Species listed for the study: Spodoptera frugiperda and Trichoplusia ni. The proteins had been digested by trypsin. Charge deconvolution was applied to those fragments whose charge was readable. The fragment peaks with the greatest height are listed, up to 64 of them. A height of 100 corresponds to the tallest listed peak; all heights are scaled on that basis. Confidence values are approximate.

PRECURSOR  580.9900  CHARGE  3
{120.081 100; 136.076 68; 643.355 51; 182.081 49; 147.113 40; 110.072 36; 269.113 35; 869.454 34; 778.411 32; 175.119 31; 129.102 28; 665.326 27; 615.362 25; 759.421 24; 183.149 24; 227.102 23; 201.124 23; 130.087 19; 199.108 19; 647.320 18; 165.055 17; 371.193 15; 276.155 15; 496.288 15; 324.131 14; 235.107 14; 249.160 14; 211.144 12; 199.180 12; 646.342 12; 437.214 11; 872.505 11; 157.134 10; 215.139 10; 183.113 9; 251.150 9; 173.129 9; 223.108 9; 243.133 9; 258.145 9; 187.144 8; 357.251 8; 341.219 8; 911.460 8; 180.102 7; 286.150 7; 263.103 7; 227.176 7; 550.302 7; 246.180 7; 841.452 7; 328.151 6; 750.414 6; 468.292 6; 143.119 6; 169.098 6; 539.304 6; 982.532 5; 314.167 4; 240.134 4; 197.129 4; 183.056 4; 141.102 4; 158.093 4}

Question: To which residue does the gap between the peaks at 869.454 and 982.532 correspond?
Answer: The two peaks differ by 113.078; this matches leucine or isoleucine (L/I), residue mass 113.084.

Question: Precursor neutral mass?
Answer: Applying (m/z − 1.00728) × 3 yields 1739.948 Da.

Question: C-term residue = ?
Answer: Lysine, i.e. K.

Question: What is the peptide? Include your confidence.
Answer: ERPLFPEILEQLEK - 0.99

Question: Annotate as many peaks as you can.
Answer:
120.081,imm(F)
643.355,b(5)
147.113,y(1)
869.454,b(7)
129.102,y(1)-H2O
615.362,a(5)
759.421,y(6)
130.087,y(1)-NH3
371.193,internal-LEQ
276.155,y(2)
496.288,b(4)
646.342,y(5)
872.505,y(7)
258.145,y(2)-H2O
286.150,b(2)
841.452,a(7)
468.292,a(4)
539.304,b(9)-H2O++
982.532,b(8)
240.134,b(4)-NH3++

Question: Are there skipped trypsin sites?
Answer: Missed cleavages: none.

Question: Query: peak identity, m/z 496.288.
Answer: m/z 496.288 is b(4): the first 4 residues (ERPL), charge 1+.

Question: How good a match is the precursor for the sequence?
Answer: Referenced to the computed m/z of 580.9892, the error is +1.4 ppm.

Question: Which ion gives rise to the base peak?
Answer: The signal at m/z 120.081 corresponds to imm(F), namely the immonium ion of phenylalanine.